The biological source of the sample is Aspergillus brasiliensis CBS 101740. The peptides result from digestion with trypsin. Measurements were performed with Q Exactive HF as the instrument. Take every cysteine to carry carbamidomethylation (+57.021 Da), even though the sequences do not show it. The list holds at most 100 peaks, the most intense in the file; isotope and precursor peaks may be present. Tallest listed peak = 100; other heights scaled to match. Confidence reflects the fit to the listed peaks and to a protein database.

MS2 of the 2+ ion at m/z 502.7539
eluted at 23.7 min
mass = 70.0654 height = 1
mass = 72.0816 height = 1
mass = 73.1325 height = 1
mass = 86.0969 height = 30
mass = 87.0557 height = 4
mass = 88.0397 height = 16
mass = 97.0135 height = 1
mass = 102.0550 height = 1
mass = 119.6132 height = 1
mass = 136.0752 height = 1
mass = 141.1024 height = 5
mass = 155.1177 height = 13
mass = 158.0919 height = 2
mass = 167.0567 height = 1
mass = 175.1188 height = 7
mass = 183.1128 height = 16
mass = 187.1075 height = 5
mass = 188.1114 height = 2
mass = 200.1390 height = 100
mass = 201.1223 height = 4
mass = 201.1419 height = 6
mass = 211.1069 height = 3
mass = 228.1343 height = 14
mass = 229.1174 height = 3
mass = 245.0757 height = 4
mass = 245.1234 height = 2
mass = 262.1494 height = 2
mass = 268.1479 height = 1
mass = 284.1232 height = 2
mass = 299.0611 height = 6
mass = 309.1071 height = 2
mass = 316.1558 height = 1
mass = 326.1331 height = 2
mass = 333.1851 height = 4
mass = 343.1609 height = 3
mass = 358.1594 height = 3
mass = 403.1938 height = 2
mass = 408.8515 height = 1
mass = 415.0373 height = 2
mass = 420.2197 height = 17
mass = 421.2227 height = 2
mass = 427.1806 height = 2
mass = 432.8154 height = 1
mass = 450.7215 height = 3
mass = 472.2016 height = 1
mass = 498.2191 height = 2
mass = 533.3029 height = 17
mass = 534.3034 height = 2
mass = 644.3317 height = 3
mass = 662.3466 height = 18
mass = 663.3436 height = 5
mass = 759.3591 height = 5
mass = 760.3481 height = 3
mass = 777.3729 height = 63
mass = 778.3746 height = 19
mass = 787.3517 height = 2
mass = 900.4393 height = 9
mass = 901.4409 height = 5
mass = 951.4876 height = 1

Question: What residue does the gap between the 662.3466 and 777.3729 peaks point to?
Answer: A difference of 115.0263 is observed; it matches aspartate (D), residue mass 115.0269.

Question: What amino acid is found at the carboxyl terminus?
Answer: R (arginine).

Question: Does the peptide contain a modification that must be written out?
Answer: No modification to report.

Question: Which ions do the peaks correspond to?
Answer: [(175.12, "y1"), (262.15, "y2"), (333.19, "y3"), (420.22, "y4"), (533.30, "y5"), (662.35, "y6"), (777.37, "y7"), (228.13, "b2"), (343.16, "b3"), (472.20, "b4"), (158.09, "y1-NH3"), (245.12, "y2-NH3"), (403.19, "y4-NH3"), (644.33, "y6-H2O"), (759.36, "y7-H2O"), (760.35, "y7-NH3"), (211.11, "b2-NH3"), (326.13, "b3-NH3"), (87.06, "a1"), (200.14, "a2"), (183.11, "int(LS-H2O)"), (201.12, "int(LS)"), (229.12, "int(ID)"), (245.08, "int(DE)"), (358.16, "int(IDE)"), (86.10, "imm L/I"), (88.04, "imm D"), (102.06, "imm E"), (201.14, "a2 isotope"), (421.22, "y4 isotope"), (534.30, "y5 isotope"), (778.37, "y7 isotope")]

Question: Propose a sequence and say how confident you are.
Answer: NIDELSASR
Estimated confidence: firm

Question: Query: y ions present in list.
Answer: y1, y2, y3, y4, y5, y6 and y7.

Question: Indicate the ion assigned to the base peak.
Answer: The identity of the m/z 200.1390 peak is a2: the first 2 residues (NI), charge 1+, minus CO.

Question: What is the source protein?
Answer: Uncharacterized protein (ASPBRDRAFT_179032, A0A1L9UH85), residues 101 to 109.

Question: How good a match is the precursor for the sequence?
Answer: Referenced to the computed m/z of 502.7540, the error is -0.2 ppm.